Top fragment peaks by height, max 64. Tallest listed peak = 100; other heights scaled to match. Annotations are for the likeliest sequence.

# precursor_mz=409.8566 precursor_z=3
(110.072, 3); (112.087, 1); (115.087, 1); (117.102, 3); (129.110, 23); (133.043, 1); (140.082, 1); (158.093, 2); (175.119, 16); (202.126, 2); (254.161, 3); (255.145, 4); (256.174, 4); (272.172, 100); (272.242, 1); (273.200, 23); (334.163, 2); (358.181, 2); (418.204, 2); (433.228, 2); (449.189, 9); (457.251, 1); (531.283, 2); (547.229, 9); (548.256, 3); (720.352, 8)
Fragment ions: y1 at 175.119 | y3 at 418.204 | y4 at 531.283 | y1-NH3 at 158.093 | imm(H) at 110.072 | imm(R-NH3) at 112.087 | imm(C(cam)) at 133.043
Best candidate: HQAEC(+57.02)ALNER (90%)
Mods: carbamidomethylation on C5
Elemental formula: C48H78N18O18S
Monoisotopic mass: 1226.5462 Da
Source protein: Cytoplasmic protein NCK2 (NCK2, O43639)
Taxon: Homo sapiens
Measured neutral mass: 1226.548 Da

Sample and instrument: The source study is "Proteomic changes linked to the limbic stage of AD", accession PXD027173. Biological source: Homo sapiens. Conditions of this sample: material: brain tissue, entorhinal cortex; clinical group: Alzheimer's disease (Braak stage III-IV); extract: NAS-d3 chemical acetylation, unenriched peptides (global proteome and acetylome). enzyme=trypsin. Mass spectrometer: Q Exactive HF. Fragmentation method: HCD.